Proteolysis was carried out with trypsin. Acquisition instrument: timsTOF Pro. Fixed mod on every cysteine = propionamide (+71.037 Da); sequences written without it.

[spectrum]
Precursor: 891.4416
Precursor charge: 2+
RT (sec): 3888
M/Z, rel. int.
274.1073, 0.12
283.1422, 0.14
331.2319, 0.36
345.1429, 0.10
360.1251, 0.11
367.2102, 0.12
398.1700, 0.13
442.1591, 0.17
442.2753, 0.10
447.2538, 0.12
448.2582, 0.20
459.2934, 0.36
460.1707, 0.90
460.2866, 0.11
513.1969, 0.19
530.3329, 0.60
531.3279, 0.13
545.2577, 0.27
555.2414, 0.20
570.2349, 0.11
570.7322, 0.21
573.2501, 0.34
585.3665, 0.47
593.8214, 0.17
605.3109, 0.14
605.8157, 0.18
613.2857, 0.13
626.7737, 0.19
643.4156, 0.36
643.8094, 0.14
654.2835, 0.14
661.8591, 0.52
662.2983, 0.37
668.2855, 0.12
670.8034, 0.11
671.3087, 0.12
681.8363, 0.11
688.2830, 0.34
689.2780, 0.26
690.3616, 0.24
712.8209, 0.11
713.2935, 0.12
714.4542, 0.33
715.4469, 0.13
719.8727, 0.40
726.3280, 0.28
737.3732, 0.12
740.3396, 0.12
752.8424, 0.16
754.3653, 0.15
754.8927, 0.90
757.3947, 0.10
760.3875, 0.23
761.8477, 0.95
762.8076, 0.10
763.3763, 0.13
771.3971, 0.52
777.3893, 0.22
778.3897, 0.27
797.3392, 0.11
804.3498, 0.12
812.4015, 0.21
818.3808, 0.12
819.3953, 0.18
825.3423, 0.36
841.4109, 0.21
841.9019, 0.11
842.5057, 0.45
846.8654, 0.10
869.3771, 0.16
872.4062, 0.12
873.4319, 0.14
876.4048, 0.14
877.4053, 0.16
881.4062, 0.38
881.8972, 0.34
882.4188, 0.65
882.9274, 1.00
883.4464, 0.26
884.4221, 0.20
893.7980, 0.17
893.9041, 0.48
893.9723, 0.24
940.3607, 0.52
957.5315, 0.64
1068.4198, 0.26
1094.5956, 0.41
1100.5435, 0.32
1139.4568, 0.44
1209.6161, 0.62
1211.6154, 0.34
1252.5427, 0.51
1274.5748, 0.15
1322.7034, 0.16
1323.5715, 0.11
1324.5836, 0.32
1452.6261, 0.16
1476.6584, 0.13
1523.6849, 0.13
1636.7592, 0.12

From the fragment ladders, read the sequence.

Precursor (2+) at m/z 891.4416: neutral mass 1780.869 Da.

y ions, from the C-terminus, starting at water plus a proton (19.018):
y ion 331.2319: +312.2141 = tentatively R + R
y ion 459.2934: +128.0615 = Q
y ion 530.3329: +71.0395 = A
y ion 643.4156: +113.0827 = L/I
y ion 714.4542: +71.0386 = A
y ion 842.5057: +128.0515 = Q
y ion 957.5315: +115.0258 = D
y ion 1094.5956: +137.0641 = H
y ion 1209.6161: +115.0205 = D
y ion 1322.7034: +113.0873 = L/I
Last y ion to whole peptide (MH+): 459.17 = a gap, left open

b series, reading in from the N-terminus, initial value a proton (1.007):
b ion 274.1073: +273.1000 = possibly C(+71.04) + V, or S + W (order not shown)
b ion 345.1429: +71.0356 = A
b ion 460.1707: +115.0278 = D
b ion 573.2501: +113.0794 = L/I
b ion 688.2830: +115.0329 = D
b ion 825.3423: +137.0593 = H
b ion 940.3607: +115.0184 = D
b ion 1068.4198: +128.0591 = Q
b ion 1139.4568: +71.0370 = A
b ion 1252.5427: +113.0859 = L/I
b ion 1323.5715: +71.0288 = A

Sequence with mass gaps: {273.1000}ADLDHDQALAQ{312.2141}. L stands for leucine or isoleucine, which have the same mass.

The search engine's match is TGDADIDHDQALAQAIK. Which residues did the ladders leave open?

273.1000: TGD, 273.096 by calculation
312.2141: AIK, 312.216 by calculation
Calculated mass 1780.859 Da; observed 1780.869 Da.

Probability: 99%
Fragment matches:
mz,ion
274.1073,b3
331.2319,y3
345.1429,b4
442.1591,b5-H2O
459.2934,y4
460.1707,b5
530.3329,y5
545.2577,a6
555.2414,b6-H2O
570.2349,b11++
573.2501,b6
605.3109,y11++
605.8157,y11++ iso1
626.7737,b12++
643.4156,y6
661.8591,y12++
662.2983,b13++
688.2830,b7
714.4542,y7
726.3280,b14++
752.8424,b15-H2O++
754.8927,y14++
761.8477,b15++
797.3392,a8
812.4015,y15++
818.3808,b16++
825.3423,b8
842.5057,y8
882.4188,precursor-H2O++
882.9274,precursor-NH3++
940.3607,b9
957.5315,y9
1068.4198,b10
1094.5956,y10
1139.4568,b11
1209.6161,y11
1252.5427,b12
1322.7034,y12
1323.5715,b13